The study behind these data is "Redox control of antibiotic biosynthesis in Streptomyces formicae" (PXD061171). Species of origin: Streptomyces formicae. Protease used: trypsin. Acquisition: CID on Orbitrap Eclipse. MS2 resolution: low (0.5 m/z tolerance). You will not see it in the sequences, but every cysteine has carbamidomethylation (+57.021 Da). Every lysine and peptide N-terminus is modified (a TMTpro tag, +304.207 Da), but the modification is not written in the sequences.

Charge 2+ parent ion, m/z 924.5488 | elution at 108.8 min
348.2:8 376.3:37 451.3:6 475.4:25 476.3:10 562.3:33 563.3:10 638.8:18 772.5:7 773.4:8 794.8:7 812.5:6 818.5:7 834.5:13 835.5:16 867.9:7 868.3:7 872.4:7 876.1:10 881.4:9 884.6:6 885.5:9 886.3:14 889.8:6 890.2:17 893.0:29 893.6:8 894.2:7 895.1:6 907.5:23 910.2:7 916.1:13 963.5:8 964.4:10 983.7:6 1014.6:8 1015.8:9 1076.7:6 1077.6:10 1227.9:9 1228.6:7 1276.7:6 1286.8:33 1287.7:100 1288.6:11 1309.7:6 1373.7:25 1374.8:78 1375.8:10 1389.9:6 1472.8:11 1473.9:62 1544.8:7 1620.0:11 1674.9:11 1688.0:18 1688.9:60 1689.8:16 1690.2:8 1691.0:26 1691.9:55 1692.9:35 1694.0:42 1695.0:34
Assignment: AVSPLIENFLSVVR, probability 0.90
Modified residues: only the fixed ones
Formula: C79[13C]7H143N19[15N]2O23
Monoisotopic mass: 1847.0841 Da
Share of listed intensity explained: 21%
Cleavages seen: 6 of 13
Source protein: Small ribosomal subunit protein bS6 (rpsF, A0ABY3WY54)
Measured neutral mass: 1847.083 Da
Residues whose order the peaks leave open: P4-L5, N8-R14
Annotated peaks:
348.2,a1
376.3,b1
475.4,b2
476.3,b2 isotope
562.3,b3
563.3,b3 isotope
772.5,b5
834.5,y7
885.5,b6
963.5,y8
1014.6,b7
1076.7,y9
1286.8,y11
1373.7,y12
1472.8,y13